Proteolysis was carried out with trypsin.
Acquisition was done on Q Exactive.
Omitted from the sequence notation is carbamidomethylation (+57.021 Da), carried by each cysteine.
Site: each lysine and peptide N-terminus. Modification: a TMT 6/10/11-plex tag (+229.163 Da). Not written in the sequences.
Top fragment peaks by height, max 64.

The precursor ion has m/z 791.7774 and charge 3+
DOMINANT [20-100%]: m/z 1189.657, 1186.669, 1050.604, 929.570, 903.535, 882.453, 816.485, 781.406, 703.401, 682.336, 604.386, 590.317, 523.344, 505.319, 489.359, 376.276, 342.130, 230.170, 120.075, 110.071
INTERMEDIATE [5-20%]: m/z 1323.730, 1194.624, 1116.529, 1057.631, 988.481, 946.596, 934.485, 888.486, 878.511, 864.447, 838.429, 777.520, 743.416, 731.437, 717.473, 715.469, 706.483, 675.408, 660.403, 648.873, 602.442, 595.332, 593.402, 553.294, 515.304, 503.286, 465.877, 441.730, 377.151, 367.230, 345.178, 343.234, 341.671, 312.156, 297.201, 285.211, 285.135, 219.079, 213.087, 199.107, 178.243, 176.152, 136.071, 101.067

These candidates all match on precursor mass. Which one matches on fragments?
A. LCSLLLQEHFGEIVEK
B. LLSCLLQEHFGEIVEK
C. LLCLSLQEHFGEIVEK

The answer is A, LCSLLLQEHFGEIVEK.

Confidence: 99%
Matched peaks: imm H 110.07 | whole tag 230.17 | HF internal 285.14 | y1 376.28 | b2 503.29 | y2 505.32 | b3 590.32 | y3 604.39 | a4 675.41 | b4 703.40 | y4 717.47 | b5 816.49 | y6 903.54 | b6 929.57 | y7 1050.60 | b7 1057.63 | b8 1186.67 | b9 1323.73